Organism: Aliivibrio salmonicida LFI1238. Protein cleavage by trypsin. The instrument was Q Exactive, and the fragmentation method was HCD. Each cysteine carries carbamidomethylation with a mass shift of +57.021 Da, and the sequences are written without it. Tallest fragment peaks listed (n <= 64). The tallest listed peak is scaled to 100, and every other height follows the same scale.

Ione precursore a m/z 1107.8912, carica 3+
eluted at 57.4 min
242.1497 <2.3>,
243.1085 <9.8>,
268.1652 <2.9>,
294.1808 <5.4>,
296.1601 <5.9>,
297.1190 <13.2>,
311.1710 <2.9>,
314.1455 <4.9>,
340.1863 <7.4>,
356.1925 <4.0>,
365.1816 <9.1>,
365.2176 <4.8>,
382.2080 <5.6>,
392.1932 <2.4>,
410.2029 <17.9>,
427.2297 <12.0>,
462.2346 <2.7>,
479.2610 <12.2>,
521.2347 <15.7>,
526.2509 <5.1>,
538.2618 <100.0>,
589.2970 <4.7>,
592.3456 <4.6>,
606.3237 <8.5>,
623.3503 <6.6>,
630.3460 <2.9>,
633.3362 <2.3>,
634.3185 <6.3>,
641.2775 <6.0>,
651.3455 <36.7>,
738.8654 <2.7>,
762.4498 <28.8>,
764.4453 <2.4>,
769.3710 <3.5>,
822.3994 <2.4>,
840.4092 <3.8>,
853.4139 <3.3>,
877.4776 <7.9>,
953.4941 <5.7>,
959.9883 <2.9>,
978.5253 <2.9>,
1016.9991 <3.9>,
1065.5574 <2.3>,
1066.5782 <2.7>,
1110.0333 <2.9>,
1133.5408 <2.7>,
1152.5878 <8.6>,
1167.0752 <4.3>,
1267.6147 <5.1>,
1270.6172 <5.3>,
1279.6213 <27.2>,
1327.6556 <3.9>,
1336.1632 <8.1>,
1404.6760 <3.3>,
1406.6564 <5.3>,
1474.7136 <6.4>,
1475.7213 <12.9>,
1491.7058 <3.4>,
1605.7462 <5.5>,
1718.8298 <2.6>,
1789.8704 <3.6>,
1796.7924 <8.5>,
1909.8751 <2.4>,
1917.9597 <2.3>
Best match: none found